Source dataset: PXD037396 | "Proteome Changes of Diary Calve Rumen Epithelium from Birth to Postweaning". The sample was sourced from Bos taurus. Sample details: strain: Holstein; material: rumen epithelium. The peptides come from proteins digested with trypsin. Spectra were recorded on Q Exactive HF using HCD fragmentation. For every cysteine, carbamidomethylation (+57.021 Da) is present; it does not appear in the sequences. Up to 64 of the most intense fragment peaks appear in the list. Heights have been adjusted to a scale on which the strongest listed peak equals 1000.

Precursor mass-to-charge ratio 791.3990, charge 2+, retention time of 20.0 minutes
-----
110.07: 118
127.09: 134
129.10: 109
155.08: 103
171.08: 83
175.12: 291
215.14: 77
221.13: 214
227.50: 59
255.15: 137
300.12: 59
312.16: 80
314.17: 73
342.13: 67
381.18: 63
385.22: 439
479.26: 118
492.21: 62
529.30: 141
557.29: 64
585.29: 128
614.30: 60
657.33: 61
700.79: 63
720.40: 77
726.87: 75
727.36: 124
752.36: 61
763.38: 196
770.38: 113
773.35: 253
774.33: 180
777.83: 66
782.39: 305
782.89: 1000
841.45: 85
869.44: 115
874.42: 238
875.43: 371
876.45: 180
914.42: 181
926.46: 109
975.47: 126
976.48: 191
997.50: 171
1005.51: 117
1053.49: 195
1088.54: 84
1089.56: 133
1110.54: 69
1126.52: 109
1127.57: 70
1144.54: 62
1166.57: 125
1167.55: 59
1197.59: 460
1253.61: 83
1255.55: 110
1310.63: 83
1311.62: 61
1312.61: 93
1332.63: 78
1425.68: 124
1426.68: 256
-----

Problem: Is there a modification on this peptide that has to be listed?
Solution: None.

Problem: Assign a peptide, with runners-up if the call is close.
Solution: RLDAEAGPGGELSGPR (confidence 0.99)

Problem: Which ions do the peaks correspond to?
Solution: y1 (175.12), y5 (529.30), y9 (869.44), y10 (926.46), y11 (997.50), y12 (1126.52), y13 (1197.59), y14 (1312.61), y15 (1425.68), b3 (385.22), b5 (585.29), b11 (1053.49), b12 (1166.57), b13 (1253.61), b14 (1310.63), y2-NH3 (255.15), y3-NH3 (312.16), precursor-H2O++ (782.39), precursor-NH3++ (782.89), GP-CO internal (127.09), GP internal (155.08)

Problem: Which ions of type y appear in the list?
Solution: y1, y5, y9, y10, y11, y12, y13, y14 and y15.

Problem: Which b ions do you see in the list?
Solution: b3, b5, b11, b12, b13 and b14.